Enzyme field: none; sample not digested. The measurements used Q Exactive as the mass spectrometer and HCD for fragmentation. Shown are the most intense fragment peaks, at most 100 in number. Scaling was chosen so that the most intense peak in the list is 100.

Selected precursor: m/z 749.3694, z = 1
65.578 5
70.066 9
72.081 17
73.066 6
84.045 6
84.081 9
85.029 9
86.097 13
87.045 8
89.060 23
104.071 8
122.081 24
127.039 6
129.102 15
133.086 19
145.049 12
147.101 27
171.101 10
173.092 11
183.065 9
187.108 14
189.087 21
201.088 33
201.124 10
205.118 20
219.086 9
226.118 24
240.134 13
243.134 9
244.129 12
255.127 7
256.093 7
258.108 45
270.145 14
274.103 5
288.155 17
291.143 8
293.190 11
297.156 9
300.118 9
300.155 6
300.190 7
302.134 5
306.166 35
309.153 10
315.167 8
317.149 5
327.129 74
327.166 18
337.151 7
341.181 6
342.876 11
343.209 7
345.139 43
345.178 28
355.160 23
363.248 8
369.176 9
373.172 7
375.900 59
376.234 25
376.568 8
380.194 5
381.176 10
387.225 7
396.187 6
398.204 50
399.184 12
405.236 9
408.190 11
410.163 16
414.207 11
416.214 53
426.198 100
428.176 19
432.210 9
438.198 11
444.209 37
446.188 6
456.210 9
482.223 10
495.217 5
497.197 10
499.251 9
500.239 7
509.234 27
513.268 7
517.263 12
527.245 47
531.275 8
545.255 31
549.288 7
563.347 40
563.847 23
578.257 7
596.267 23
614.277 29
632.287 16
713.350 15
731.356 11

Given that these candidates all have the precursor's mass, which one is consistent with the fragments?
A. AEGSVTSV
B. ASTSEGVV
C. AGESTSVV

A

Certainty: 0.99
Peak identities:
- b_5-18, 426.198
- b_4-18, 327.129
- a_5, 416.214
- b_6-18, 527.245
- b_3, 258.108
- b_4, 345.139
- b_5, 444.209
- y_3, 306.166
- b_2, 201.088
- b_6, 545.255
- b_7-18, 614.277
- int GSVT, 345.178
- int GSV-18, 226.118
- y_2, 205.118
- y_3-18, 288.155
- imm V, 72.081
- b_7, 632.287
- y_2-18, 187.108
- int GSV, 244.129
- a_6, 517.263
- p-18, 731.356
- a_2, 173.092
- y_4, 405.236
- y_6-18, 531.275
- int EGS-18, 256.093
- int EGSV, 373.172
- y_4-18, 387.225
- y_6, 549.288
- imm E-18, 84.045
- int EGS, 274.103